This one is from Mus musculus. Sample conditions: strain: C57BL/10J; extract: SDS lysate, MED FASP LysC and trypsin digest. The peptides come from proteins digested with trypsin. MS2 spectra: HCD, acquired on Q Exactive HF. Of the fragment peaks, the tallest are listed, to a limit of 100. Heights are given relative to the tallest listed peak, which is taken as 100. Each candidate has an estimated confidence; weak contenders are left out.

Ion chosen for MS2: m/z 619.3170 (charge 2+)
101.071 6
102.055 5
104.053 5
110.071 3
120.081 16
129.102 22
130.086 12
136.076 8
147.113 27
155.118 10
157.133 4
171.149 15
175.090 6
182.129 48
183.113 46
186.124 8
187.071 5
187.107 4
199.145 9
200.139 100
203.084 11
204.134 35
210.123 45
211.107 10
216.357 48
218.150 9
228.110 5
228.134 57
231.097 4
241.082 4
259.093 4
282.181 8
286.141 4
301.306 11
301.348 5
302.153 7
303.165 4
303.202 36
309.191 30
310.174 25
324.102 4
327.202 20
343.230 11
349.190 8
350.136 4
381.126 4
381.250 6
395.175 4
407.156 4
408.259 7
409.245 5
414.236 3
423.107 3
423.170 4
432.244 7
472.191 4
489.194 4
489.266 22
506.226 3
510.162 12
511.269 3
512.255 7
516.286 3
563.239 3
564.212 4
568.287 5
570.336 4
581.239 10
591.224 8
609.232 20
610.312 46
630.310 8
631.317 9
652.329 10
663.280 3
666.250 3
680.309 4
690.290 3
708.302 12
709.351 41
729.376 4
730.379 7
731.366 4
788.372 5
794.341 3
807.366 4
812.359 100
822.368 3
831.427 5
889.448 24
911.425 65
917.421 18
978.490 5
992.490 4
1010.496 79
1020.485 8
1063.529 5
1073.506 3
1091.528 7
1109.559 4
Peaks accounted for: 147.113 y1, 204.134 y2, 303.202 y3, 432.244 y4, 489.266 y5, 652.329 y6, 709.351 y7, 812.359 y8, 911.425 y9, 1010.496 y10, 1109.559 y11, 228.134 b2, 327.202 b3, 129.102 y1-H2O, 130.086 y1-NH3, 186.124 y2-H2O, 187.107 y2-NH3, 414.236 y4-H2O, 992.490 y10-H2O, 210.123 b2-H2O, 211.107 b2-NH3, 309.191 b3-H2O, 310.174 b3-NH3, 408.259 b4-H2O, 409.245 b4-NH3, 511.269 b5-H2O, 512.255 b5-NH3, 568.287 b6-H2O, 788.372 b8-H2O, 917.421 b9-H2O, 1073.506 b11-H2O, 101.071 a1, 200.139 a2, 610.312 parent-H2O++, 171.149 internal VV-CO, 175.090 internal VC-CO, 187.071 internal GE, 199.145 internal VV, 203.084 internal VC, 286.141 internal GEV, 302.153 internal VVC, 324.102 internal CGY, 350.136 internal YGE, 407.156 internal GYGE, 423.170 internal VCGY, 102.055 imm E, 136.076 imm Y
Rank 1: QVVVCGYGEVGK 99%
Mods: none | Molecular formula: C54H88N14O17S | Observed mass: 1236.619 Da